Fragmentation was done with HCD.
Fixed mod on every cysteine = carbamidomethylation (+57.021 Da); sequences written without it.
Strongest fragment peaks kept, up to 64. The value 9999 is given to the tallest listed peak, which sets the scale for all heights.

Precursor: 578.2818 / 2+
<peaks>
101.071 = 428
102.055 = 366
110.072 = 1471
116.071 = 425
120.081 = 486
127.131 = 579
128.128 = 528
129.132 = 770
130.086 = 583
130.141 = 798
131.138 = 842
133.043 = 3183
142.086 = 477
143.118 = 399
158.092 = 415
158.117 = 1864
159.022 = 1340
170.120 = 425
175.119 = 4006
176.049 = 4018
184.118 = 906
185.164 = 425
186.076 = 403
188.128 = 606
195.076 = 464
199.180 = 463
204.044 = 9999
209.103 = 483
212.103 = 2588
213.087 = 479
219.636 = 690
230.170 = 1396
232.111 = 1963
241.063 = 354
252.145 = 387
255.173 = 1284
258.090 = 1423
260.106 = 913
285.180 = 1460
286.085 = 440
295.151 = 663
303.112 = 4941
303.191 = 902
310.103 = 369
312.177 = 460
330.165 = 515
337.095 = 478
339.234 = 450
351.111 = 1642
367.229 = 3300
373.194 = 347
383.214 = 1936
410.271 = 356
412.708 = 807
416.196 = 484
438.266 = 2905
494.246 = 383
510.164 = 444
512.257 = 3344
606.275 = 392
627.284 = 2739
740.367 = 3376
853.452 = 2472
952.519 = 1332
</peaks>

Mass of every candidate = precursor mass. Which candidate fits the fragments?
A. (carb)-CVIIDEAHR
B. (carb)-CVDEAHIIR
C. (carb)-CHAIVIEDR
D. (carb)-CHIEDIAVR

A: (carb)-CVIIDEAHR. Ion matches (b and y): 11 for A, 5 for B, 3 for C and 3 for D.

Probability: 99%
Peaks accounted for:
175.119 → y1
312.177 → y2
383.214 → y3
512.257 → y4
627.284 → y5
740.367 → y6
853.452 → y7
952.519 → y8
204.044 → b1
303.112 → b2
416.196 → b3
158.092 → y1-17
295.151 → y2-17
494.246 → y4-18
176.049 → a1
209.103 → int. AH
102.055 → imm E
110.072 → imm H
133.043 → imm C(cam)